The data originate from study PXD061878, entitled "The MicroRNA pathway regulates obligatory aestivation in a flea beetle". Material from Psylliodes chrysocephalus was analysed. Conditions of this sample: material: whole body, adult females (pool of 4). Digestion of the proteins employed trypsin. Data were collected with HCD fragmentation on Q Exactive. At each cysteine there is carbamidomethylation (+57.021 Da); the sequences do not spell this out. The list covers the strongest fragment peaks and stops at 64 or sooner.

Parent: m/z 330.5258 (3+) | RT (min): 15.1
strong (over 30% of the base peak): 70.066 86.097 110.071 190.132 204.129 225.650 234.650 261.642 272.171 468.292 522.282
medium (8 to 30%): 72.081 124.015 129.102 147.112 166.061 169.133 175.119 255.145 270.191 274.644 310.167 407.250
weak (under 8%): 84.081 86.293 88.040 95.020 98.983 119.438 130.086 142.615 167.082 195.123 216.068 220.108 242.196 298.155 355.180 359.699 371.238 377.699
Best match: RIHDPVPR (prob. 0.99)
Formula: C43H72N16O11; Calculated mass: 988.5566 Da; Matched intensity: 74%; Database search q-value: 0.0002; Protein match: Uncharacterized protein (PSYICH_LOCUS8518, A0A9P0GG61); Organism: Psylliodes chrysocephalus; Neutral mass: 988.556 Da
Peak identities: 70.066 is immonium P, 72.081 is immonium V, 86.097 is immonium L/I, 88.040 is immonium D, 110.071 is immonium H, 175.119 is y1, 195.123 is b3-18^2, 204.129 is b3^2, 234.650 is y4^2, 242.196 is a2, 255.145 is y2-17, 261.642 is b4^2, 270.191 is b2, 272.171 is y2, 310.167 is b5^2, 359.699 is b6^2, 371.238 is y3, 407.250 is b3, 468.292 is y4, 522.282 is b4